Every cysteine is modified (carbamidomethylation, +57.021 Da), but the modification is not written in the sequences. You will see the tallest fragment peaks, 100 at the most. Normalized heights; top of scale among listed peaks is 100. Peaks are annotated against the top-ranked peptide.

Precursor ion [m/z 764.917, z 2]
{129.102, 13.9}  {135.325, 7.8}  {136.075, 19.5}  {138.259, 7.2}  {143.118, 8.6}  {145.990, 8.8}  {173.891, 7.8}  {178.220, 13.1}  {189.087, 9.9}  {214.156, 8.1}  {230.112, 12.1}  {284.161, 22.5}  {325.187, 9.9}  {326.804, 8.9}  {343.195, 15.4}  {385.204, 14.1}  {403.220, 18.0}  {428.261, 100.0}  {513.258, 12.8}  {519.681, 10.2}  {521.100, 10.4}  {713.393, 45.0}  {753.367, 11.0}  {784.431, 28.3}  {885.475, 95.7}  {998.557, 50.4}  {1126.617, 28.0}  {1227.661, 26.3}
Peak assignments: 1126.617 (y10); 1227.661 (y11); 189.087 (b2); 403.220 (b4); 885.475 (b8); 129.102 (y1-H2O); 284.161 (b3-H2O); 385.204 (b4-H2O)
Leading candidate: STLTPTQRESIPAK, fairly high
PTMs: none; Intensity explained: 37%; Backbone bonds with an ion: 4 of 13; Organism: Homo sapiens; Residues whose order the peaks leave open: S1-T2, P5-R8, E9-K14

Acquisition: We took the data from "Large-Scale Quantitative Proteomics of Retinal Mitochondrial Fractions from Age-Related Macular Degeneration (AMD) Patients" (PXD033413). The sample is from Homo sapiens. Sample conditions: material: retinal pigment epithelium, organelle-enriched fraction; clinical group: early AMD (Minnesota Grading System stage 2). Digest: trypsin. Acquisition instrument: Orbitrap Fusion Lumos.